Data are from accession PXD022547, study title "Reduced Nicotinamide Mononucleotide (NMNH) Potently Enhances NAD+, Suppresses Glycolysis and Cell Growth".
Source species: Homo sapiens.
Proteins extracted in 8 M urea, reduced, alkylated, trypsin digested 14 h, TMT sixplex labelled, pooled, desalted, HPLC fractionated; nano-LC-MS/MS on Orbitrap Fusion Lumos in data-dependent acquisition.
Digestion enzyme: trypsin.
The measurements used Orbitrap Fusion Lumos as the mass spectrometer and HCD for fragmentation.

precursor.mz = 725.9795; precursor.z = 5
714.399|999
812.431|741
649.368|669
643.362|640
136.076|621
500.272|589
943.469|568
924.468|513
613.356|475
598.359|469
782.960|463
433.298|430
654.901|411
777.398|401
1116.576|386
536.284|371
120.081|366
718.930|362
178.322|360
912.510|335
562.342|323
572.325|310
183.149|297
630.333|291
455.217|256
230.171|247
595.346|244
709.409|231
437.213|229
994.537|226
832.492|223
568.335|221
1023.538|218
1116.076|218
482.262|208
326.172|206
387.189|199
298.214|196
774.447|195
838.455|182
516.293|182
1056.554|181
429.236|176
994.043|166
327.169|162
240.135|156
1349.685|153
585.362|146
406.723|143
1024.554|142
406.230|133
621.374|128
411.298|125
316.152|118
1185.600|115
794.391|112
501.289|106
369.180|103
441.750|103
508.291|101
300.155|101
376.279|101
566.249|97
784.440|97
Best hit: HGLEVIYMIEPIDEYC(+57.02)VQQLK(+229.16)EFEGK(+229.16) (99%)
Modifications: carbamidomethylation on C16, a TMT 6/10/11-plex tag on K21 and a TMT 6/10/11-plex tag on K26
Precursor mass error: -0.1 ppm
Bonds covered: 20 of 25
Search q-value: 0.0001
Protein's organism: Homo sapiens
Order not shown by the fragments: H1-E4, P11-I12, D13-E14
Marked peaks: F immonium at 120.081; Y immonium at 136.076; cleaved tag at 230.171; internal GLE at 300.155; internal PID at 326.172; y1+ at 376.279; b7++ at 406.723; y2+ at 433.298; b4+ at 437.213; internal EPID at 455.217; a5+ at 508.291; b5+ at 536.284; y3+ at 562.342; y6++ at 598.359; a6+ at 621.374; b6+ at 649.368; y7++ at 654.901; y4+ at 709.409; y8++ at 718.930; y9-NH3++ at 774.447; y9++ at 782.960; a7+ at 784.440; b7+ at 812.431; y10++ at 832.492; y5+ at 838.455; y11++ at 912.510; b8+ at 943.469; y12++ at 994.043; y12++ M+1 at 994.537; b9+ at 1056.554; y14++ at 1116.076; y14++ M+1 at 1116.576; b10+ at 1185.600